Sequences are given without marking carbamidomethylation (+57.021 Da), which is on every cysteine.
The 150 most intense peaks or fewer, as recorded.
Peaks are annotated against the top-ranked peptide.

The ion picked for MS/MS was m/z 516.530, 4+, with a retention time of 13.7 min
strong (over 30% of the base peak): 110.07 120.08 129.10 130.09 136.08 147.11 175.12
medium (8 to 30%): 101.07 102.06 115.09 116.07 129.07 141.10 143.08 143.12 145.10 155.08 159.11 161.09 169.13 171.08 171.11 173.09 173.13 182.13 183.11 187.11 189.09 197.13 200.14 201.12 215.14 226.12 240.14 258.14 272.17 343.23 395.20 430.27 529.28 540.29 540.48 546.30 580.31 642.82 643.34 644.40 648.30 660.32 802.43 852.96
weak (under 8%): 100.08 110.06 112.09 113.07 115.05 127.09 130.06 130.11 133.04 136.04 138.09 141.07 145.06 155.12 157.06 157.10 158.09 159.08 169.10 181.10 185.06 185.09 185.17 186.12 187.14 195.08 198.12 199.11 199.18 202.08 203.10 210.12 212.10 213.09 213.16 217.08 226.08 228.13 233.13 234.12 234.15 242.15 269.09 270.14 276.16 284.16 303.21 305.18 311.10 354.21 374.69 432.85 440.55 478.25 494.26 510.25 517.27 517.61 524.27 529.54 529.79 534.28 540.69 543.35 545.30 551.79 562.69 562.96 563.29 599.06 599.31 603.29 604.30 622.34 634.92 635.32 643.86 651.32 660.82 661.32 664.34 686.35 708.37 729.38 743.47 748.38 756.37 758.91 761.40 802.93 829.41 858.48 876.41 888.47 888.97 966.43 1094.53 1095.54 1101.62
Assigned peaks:
* 129.10 = y1-H2O
* 147.11 = y1
* 130.09 = y1-NH3
* 161.09 = a2
* 343.23 = y3
* 102.06 = E immonium
* 189.09 = b2
* 430.27 = y4
* 171.08 = b2-H2O
* 644.40 = y6
* 802.43 = y15++
* 852.96 = y16++
* 270.14 = b3-H2O
* 888.47 = y17++
* 888.97 = y17++ 13C
* 130.11 = y1-H2O 13C
* 802.93 = y15++ 13C
* 643.86 = y12++
* 743.47 = y7
* 758.91 = y14++
* 543.35 = y5
* 1101.62 = y10
Leading candidate: TSVATSTEGKDKDVTLSPVK [secure]
Share of listed intensity explained: 26% | From protein: Biorientation of chromosomes in cell division protein 1-like 1 (BOD1L1, Q8NFC6) | Protein's organism: Homo sapiens | Order taken from the database: T1-S2, T7-E8, G9-K10, D11-D13, P18-V19

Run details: The sample comes from Homo sapiens. Sample conditions: strain: primary human umbilical vein endothelial cells (HUVEC); material: cells; extract: nuclear protein fraction; treatment: untreated control; method: Q Exactive, data-dependent label-free. Proteolysis: trypsin. The fragments were produced by HCD.